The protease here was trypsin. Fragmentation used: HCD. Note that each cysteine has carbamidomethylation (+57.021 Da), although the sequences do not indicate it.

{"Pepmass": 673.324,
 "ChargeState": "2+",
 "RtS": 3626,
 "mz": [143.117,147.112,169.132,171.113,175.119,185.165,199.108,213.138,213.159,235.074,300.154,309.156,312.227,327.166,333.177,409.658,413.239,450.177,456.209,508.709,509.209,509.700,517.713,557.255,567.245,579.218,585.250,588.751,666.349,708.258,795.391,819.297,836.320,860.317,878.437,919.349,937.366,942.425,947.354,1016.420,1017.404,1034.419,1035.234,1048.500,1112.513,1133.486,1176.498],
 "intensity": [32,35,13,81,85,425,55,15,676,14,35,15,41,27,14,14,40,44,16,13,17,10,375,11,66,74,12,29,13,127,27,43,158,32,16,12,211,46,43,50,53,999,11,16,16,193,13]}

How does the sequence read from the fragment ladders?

Precursor m/z = 673.324, charge = 2+, neutral mass = 1344.633 Da.

The y-ion series, read from the C-terminus, with a start of 19.018 (water plus a proton):
y1 175.119: +156.101 = R
y3 450.177: +275.058 = a gap that may be C(+57.02) + D (this step gives no order)
y4 579.218: +129.041 = E
y5 708.258: +129.040 = E
y6 836.320: +128.062 = Q
y7 937.366: +101.046 = T
y8 1034.419: +97.053 = P
y9 1133.486: +99.067 = V
MH+ exceeds the last y ion by 212.15, corresponding to a gap that may be L/I + V (this step gives no order)

b series (read from the N-terminus; start 1.007, a proton):
b2 213.159: +212.152 = a gap that may be L/I + V (this step gives no order)
b3 312.227: +99.068 = V

From these steps alone: [gap 212.152]VPTQEE[gap 275.058]R.

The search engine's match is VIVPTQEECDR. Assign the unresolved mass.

212.152: VI, 212.152 by calculation
275.058: C[Carbamidomethyl]D, 275.058 by calculation
The whole peptide comes to 1344.634 Da, against 1344.633 measured.

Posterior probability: 0.99
Fragment assignments: 171.113 -> internal PT-CO; 175.119 -> y1; 185.165 -> a2; 199.108 -> internal PT; 213.159 -> b2; 309.156 -> internal PTQ-H2O; 312.227 -> b3; 327.166 -> internal PTQ; 409.658 -> y6-H2O++; 450.177 -> y3; 456.209 -> internal PTQE; 508.709 -> y8-H2O++; 517.713 -> y8++; 567.245 -> y9++; 579.218 -> y4; 585.250 -> internal PTQEE; 708.258 -> y5; 819.297 -> y6-NH3; 836.320 -> y6; 919.349 -> y7-H2O; 937.366 -> y7; 1034.419 -> y8; 1133.486 -> y9